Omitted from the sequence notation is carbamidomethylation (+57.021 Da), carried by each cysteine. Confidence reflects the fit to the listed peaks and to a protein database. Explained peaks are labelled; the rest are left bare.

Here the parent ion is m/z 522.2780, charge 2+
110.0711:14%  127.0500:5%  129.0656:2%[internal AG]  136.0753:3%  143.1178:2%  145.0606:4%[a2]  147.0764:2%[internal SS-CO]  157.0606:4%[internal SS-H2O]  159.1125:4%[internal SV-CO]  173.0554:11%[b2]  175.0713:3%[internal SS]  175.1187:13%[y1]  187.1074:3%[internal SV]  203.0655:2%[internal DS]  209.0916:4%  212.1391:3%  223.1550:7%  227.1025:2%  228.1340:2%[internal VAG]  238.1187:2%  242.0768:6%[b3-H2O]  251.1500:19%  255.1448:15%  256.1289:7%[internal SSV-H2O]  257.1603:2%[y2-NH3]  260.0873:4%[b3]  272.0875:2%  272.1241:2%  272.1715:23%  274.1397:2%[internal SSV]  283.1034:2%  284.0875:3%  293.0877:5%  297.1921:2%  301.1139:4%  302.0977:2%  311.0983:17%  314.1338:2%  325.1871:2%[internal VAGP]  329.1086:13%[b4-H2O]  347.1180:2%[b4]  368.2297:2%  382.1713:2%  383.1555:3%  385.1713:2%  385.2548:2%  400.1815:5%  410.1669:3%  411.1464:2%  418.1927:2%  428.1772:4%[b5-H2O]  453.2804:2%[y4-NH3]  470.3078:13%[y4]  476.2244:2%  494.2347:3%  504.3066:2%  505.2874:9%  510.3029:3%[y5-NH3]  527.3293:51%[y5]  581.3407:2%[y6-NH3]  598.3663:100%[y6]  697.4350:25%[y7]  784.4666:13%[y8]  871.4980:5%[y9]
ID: GDSSVAGPVVR (99%)
Modifications: none; Chemical formula: C43H74N14O16; Matched intensity: 63%; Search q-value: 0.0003; Neutral mass: 1042.541 Da

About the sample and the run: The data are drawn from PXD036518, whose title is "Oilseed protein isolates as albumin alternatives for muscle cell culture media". Sample details: organism: Brassica napus; material: rapeseed protein isolate; extract: alkaline extraction, acid precipitation, soluble at pH 7.2, ultrafiltration 3 kDa. Cleavage enzyme: trypsin. Instrument = Orbitrap Exploris 480; fragmentation = HCD.